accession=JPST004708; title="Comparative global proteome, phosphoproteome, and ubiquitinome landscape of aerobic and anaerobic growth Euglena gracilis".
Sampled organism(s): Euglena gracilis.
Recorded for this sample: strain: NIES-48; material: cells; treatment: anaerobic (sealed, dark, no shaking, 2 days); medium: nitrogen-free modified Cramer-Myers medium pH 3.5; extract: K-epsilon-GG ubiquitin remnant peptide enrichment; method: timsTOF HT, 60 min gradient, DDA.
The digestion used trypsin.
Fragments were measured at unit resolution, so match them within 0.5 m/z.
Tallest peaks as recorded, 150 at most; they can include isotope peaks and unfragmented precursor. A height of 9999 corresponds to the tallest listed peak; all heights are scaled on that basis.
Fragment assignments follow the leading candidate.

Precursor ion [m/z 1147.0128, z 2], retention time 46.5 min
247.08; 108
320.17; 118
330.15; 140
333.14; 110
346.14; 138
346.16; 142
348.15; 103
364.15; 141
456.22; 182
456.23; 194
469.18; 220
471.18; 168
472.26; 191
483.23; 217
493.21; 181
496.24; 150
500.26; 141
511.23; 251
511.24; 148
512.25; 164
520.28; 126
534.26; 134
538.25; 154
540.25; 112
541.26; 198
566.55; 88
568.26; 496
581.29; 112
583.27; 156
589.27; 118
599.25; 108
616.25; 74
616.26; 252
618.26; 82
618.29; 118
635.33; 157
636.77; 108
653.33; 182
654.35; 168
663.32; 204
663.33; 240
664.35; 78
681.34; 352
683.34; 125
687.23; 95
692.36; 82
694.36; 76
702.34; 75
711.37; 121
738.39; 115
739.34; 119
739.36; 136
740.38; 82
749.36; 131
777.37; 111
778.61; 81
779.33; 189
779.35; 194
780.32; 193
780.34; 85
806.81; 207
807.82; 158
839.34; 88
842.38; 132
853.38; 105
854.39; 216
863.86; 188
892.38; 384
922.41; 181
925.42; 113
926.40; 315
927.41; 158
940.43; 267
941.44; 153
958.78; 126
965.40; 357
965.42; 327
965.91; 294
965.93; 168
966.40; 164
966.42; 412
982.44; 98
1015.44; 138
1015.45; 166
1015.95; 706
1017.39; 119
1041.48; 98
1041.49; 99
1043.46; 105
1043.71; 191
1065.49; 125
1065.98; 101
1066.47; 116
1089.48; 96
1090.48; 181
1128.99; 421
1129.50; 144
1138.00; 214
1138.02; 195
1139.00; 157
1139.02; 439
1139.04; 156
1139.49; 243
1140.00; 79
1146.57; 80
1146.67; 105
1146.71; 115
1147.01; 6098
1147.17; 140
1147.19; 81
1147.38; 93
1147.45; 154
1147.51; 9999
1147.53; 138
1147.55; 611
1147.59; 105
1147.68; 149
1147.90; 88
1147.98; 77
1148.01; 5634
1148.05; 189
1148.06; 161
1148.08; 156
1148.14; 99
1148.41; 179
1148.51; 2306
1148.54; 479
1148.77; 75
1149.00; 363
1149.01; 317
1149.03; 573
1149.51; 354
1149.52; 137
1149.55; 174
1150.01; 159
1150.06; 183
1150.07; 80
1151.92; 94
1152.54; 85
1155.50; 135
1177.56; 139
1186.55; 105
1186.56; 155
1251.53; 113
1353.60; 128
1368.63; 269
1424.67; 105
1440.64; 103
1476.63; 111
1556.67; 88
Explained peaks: 456.23 = y4; 616.26 = y5 +C(cam); 779.35 = y6 +Y; 926.40 = y7 +F; 1089.48 = y8 +Y; 1353.60 = y10 +TY; 1440.64 = y11 +S; 892.38 = y15²⁺; 965.40 = y16²⁺ +F; 364.15 = b3 +YTV; 511.23 = b4 +F; 568.26 = b5 +G; 681.34 = b6 +L; 738.39 = b7 +G; 853.38 = b8 +D; 940.43 = b9 +S; 1041.49 = b10 +T; 599.25 = y5-NH3; 247.08 = b2-H2O; 346.16 = b3-H2O; 493.21 = b4-H2O; 663.33 = b6-H2O; 922.41 = b9-H2O; 1186.56 = b11-H2O; 483.23 = a4; 540.25 = a5; 653.33 = a6; 1138.00 = prec-H2O²⁺; 664.35 = b6-H2O 13C; 927.41 = y7 13C; 941.44 = b9 13C
Likeliest peptide: YTVFGLGDSTYYFYC(cam)HTAK
Confidence: 0.99
Calculated monoisotopic mass: 2292.0198 Da; Bonds covered: 13 of 18; Stretches of unproven order: Y1-V3, H16-K19